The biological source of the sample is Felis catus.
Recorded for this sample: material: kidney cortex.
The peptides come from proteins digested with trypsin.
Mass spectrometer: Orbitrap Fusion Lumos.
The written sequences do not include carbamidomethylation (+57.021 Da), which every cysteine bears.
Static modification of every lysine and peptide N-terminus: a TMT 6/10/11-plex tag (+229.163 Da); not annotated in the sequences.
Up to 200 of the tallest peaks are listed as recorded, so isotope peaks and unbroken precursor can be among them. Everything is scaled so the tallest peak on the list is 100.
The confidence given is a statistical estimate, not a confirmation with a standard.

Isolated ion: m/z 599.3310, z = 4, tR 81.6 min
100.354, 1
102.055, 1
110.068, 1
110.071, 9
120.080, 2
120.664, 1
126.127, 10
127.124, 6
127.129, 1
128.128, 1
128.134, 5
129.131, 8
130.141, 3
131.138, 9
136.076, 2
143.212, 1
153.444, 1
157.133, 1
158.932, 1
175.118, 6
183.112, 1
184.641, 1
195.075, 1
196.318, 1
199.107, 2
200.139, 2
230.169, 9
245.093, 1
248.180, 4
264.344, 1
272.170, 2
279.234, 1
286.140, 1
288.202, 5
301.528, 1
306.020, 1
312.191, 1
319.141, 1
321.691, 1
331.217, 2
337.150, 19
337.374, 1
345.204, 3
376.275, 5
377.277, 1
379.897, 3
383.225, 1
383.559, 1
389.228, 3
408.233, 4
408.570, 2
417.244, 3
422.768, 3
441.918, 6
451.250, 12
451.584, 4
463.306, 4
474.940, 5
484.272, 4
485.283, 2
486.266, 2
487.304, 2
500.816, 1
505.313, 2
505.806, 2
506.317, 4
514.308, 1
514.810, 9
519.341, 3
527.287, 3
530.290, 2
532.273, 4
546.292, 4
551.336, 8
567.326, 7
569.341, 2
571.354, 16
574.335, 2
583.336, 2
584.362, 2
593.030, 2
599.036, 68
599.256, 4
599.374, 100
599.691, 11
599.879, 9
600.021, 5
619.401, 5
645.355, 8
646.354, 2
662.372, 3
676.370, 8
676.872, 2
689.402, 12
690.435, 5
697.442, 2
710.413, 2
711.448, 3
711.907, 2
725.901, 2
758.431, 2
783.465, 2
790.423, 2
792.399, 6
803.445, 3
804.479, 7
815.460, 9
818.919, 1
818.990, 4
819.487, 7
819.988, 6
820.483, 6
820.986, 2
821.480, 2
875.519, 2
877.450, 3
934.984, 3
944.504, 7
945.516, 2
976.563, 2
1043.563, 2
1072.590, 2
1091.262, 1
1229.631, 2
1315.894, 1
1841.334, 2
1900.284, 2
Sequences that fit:
1. EKQPSHGEVEGLLDEIR | 99%
PTMs: only the fixed ones | Precursor error: -0.3 ppm | Protein match: Galectin-3-binding protein (LGALS3BP, A0ABI7Y9R3) | Location: 333-349 | Observed mass: 2393.295 Da
Matched peaks: b8+++ 451.250, tag reporter 126.127, b5++ 514.810, immonium H 110.071, y7+ 815.460, tag ion 230.169, tag reporter 131.138, y5+ 645.355, tag reporter 129.131, b8++ 676.370, y8+ 944.504, tag reporter 127.124, y1+ 175.118, y2+ 288.202, tag reporter 128.134, b11+++ 546.292, y7++ 408.233, y4+ 532.273, b9+++ 484.272, b8+++ isotope 451.584, b10+++ 527.287, b3++ 422.768, tag reporter 130.141, y3+ 417.244, b6+++ 389.228, b8++ isotope 676.872, a1+ 331.217, b10++ 790.423, b6++ 583.336, b5-H2O++ 505.806, b6-H2O++ 574.335, b9++ 725.901, y11+ 1229.631, y5+ isotope 646.354, y9+ 1043.563, y8+ isotope 945.516, y6+ 758.431, GEV internal 286.140, tag reporter 128.128, immonium E 102.055, tag reporter 127.129
Probably co-isolated: TGVPIVNLR, 2+, precursor 599.38. Ions: b3+ 487.304, b4+ 584.362, b5+ 697.442, y6+ 711.448